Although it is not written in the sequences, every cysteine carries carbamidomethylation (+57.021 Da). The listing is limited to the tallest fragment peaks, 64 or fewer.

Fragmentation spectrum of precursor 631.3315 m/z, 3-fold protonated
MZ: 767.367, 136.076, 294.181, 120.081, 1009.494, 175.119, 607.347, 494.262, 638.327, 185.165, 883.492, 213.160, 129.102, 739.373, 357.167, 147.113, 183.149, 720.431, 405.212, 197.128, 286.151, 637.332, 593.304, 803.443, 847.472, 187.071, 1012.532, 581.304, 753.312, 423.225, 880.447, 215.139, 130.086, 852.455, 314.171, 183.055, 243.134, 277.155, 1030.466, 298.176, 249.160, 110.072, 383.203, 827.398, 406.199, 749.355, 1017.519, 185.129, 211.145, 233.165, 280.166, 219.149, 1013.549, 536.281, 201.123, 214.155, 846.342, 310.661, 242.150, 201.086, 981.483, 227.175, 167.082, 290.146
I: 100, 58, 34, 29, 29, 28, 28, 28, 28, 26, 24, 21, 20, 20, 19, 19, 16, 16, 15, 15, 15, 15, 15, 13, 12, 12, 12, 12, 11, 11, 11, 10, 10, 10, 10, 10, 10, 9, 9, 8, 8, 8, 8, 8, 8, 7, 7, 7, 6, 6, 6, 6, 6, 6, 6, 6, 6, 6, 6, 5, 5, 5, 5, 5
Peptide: REPPTGEIEYLLAEFK (confident, 99%)
Modifications: none
Formula: C87H134N20O27
Calculated monoisotopic mass: 1890.9727 Da
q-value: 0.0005
Measured neutral mass: 1890.973 Da
Ion assignments:
- immonium F, 120.081
- y1-H2O, 129.102
- y1-NH3, 130.086
- immonium Y, 136.076
- y1, 147.113
- int(LA), 185.129
- int(GE), 187.071
- int(AE), 201.086
- int(EI-CO), 215.139
- int(LL), 227.175
- int(EI), 243.134
- y2-NH3, 277.155
- b2, 286.151
- y2, 294.181
- b6-H2O^2, 310.661
- int(LAE), 314.171
- b3, 383.203
- y3-H2O, 405.212
- y3-NH3, 406.199
- y3, 423.225
- y4, 494.262
- y14^3, 536.281
- b5, 581.304
- y5, 607.347
- b6, 638.327
- y6, 720.431
- a7, 739.373
- b7-H2O, 749.355
- b7, 767.367
- a8, 852.455
- b8, 880.447
- y7, 883.492
- b9, 1009.494
- y8, 1012.532

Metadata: Species listed for the study: Spodoptera frugiperda and Trichoplusia ni. Sample conditions: strain: Sf21; material: cells; extract: tryptic peptides, high pH reversed-phase prefractionated; method: MaxQuant Andromeda peak list, HCD FTMS. Protease for the digest: trypsin. Fragment m/z values are singly charged equivalents where a charge could be assigned, and as recorded otherwise.